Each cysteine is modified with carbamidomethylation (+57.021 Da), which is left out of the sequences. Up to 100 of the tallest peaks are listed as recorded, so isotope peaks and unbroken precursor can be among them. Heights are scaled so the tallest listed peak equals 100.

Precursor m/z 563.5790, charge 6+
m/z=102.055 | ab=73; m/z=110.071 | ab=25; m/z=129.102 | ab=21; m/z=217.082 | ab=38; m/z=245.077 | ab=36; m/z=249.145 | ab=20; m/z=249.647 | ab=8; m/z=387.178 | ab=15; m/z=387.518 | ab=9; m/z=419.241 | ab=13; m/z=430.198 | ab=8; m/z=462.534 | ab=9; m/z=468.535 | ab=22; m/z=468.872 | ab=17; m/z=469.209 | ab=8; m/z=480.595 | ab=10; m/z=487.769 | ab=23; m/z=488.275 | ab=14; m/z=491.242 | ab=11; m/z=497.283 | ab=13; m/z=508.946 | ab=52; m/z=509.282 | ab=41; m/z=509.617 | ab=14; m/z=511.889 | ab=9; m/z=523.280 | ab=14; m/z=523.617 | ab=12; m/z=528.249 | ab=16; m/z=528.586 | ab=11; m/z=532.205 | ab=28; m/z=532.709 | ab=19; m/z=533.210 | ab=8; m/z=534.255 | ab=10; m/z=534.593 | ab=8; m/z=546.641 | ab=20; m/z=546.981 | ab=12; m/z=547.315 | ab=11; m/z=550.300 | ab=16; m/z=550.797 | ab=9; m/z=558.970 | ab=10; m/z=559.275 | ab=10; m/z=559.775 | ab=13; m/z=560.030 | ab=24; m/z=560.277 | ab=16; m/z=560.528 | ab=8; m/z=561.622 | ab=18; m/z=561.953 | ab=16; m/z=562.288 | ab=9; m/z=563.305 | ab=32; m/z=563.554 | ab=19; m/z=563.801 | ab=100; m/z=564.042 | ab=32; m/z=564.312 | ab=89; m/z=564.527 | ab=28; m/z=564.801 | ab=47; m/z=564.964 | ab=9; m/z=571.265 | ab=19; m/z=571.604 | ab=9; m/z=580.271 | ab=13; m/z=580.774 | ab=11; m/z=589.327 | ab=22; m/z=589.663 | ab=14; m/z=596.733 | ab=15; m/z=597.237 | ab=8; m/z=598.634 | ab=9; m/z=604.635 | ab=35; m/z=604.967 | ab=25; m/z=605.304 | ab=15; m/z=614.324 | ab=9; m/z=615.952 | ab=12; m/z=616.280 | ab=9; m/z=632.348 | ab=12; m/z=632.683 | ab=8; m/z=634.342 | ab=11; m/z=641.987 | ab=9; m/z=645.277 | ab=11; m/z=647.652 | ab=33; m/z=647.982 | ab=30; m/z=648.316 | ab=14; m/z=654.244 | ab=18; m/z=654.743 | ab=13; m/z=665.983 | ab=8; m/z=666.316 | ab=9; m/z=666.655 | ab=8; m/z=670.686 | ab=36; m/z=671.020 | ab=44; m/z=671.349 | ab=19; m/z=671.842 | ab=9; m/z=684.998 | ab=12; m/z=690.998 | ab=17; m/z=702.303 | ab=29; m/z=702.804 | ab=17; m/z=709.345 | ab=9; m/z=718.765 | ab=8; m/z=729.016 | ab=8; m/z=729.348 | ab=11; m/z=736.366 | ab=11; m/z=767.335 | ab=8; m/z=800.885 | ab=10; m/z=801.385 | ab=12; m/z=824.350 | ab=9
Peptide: RPSHGKHEDDEDEDEEEDQPRPDHPPQR (very high)
Mods: none | Elemental formula: C136H202N46O56 | Precursor error: -2.1 ppm | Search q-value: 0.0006 | Precursor neutral mass: 3375.430 Da | Order taken from the database: R1-D10, E13-D14, P20-D23, P25-R28
Fragment matches:
497.283  y4
249.145  y4^2
634.342  y5
550.300  y9^2
614.324  y10^2
671.842  y11^2
736.366  y12^2
491.242  y12^3
800.885  y13^2
534.255  y13^3
580.271  b10^2
387.178  b10^3
430.198  b11^3
702.303  b12^2
468.535  b12^3
824.350  b14^2
571.265  b10-H2O^2
102.055  immonium E
110.071  immonium H
249.647  y4^2 isotope
468.872  b12^3 isotope
469.209  b12^3 2nd isotope
534.593  y13^3 isotope
550.797  y9^2 isotope
580.774  b10^2 isotope
702.804  b12^2 isotope
801.385  y13^2 isotope

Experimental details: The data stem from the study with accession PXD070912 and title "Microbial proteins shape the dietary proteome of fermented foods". The sample: material: tempeh; extract: SDS lysate, S-Trap tryptic peptides. Digest: trypsin. Fragment spectra were generated by HCD and measured on Orbitrap Exploris 480.